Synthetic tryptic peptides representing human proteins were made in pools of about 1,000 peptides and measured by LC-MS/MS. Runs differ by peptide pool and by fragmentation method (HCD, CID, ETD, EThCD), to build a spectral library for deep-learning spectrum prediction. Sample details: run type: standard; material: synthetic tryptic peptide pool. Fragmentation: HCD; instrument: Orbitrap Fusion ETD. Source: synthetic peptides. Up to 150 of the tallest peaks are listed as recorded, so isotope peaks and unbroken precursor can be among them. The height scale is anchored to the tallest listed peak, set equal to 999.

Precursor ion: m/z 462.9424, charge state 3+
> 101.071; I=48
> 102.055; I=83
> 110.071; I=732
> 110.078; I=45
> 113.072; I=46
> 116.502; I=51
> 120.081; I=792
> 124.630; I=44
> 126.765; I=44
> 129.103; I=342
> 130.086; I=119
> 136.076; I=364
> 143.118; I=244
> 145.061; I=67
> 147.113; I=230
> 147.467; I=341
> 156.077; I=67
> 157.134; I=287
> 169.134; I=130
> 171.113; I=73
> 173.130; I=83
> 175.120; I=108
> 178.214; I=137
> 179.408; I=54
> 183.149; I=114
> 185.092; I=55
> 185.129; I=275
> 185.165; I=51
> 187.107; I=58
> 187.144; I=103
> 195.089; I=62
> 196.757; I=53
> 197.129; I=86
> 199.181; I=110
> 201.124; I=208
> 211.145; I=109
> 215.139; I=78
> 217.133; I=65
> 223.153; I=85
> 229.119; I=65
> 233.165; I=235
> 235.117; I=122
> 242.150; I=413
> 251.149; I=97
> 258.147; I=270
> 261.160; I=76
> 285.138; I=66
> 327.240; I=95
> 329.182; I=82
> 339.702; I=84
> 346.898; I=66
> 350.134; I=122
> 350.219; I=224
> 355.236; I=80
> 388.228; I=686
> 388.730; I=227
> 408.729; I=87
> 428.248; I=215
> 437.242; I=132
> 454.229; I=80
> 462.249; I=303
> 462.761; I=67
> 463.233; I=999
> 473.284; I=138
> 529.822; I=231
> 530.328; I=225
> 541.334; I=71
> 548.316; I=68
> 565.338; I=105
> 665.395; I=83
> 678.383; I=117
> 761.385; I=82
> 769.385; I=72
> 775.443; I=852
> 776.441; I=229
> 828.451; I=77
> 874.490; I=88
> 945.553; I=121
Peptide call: GSLALGLPHLPSPK
Match confidence: secure
Elemental formula: C64H107N17O17 | Precursor mass error: +1.6 ppm | Matched intensity: 43% | Bond coverage: 10 of 13 | Neutral mass: 1385.805 Da | Specificity: one end was not made by the enzyme | Residues the ladder does not order: G6-L7, P11-P13
Assigned peaks:
ion	m/z
y1	147.113
y4	428.248
y5	541.334
y6	678.383
y6 2+	339.702
y7	775.443
y7 2+	388.228
y9	945.553
y9 2+	473.284
y10 2+	529.822
y11 2+	565.338
y13 2+	665.395
b2	145.061
b3	258.147
b4	329.182
y1-H2O	129.103
y1-NH3	130.086
b9-H2O	828.451
internal ALG	242.150
internal LALG	355.236
Imm-H	110.071
y7 2+ isotope	388.730
y10 2+ isotope	530.328
y7 isotope	776.441